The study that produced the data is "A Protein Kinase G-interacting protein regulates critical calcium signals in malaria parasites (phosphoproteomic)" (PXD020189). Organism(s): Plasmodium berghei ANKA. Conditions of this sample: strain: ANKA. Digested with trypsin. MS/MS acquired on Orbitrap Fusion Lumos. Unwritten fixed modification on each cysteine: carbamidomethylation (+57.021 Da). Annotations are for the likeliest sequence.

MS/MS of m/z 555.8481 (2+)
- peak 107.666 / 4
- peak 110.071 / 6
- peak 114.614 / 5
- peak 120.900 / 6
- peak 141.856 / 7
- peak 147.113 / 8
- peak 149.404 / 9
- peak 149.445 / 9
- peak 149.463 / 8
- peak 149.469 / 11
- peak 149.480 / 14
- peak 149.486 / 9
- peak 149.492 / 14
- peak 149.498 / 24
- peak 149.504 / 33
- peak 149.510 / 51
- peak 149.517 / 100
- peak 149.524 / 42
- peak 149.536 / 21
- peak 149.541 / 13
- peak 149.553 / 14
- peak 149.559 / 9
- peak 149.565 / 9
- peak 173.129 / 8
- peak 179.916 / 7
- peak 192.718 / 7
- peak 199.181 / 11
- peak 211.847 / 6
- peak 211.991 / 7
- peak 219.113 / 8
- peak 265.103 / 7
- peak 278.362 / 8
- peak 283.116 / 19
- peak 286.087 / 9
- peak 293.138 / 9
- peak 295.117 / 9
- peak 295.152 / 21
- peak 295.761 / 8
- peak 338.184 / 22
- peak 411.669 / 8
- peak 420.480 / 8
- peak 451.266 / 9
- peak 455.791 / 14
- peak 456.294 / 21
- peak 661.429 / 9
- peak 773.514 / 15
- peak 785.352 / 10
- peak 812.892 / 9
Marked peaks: 338.18: b3 | 773.51: y7 | 455.79: y8^2 | 451.27: b4 | 147.11: y1 | 173.13: a2 | 110.07: H immonium
Candidate: SIHILSSIIK
Probability: 0.90
Mods: none
Formula: C51H91N13O14
Explained intensity: 12%
Cleavages seen: 4 of 9
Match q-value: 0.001
From protein: Coatomer subunit beta, putative (PBANKA_1014900, A0A509AJP0)
Protein positions: 796-805
Species: Plasmodium berghei
Neutral mass: 1109.682 Da